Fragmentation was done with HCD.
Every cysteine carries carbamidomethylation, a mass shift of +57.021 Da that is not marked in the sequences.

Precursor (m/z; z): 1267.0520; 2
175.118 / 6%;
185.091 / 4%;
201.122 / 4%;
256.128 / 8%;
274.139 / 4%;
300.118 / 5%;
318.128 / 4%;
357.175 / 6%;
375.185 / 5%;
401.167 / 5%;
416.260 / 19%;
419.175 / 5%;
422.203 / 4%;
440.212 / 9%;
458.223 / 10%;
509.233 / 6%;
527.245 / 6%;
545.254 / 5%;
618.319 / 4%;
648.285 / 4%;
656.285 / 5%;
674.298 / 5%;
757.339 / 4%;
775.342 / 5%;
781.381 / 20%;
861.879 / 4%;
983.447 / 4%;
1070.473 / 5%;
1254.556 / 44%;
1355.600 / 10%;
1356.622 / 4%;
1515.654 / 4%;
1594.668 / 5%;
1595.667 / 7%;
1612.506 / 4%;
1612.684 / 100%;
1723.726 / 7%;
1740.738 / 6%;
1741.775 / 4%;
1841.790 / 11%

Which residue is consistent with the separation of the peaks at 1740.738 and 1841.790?
They sit 101.052 apart, and that matches threonine (T) (residue mass 101.048).

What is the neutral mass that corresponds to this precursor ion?
The m/z less the proton mass (1.00728), all multiplied by 2, is 2532.089 Da.

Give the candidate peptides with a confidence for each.
SSVTTSETQPCTPSSSDYSDLQR [secure, 99%]

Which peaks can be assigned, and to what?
{"175.12": "y1", "185.09": "int PS", "201.12": "int VT", "256.13": "b3-H2O", "274.14": "b3", "300.12": "int TSE-H2O", "318.13": "int TSE", "357.18": "b4-H2O", "375.19": "b4", "416.26": "y3", "419.18": "int TTSE", "458.22": "b5-H2O", "545.25": "b6-H2O", "618.32": "y5", "674.30": "b7-H2O", "775.34": "b8-H2O", "781.38": "y6", "983.45": "y8", "1070.47": "y9", "1254.56": "y11", "1355.60": "y12", "1594.67": "y14-H2O", "1595.67": "y14-NH3", "1612.68": "y14", "1723.73": "y15-NH3", "1740.74": "y15", "1841.79": "y16"}

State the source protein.
Vasodilator-stimulated phosphoprotein (VASP, P50552), residues 324 to 346.

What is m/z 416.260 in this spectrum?
The ion observed at m/z 416.260 is y3. It represents the last 3 residues (LQR), charge 1+.

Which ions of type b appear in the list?
b3 and b4.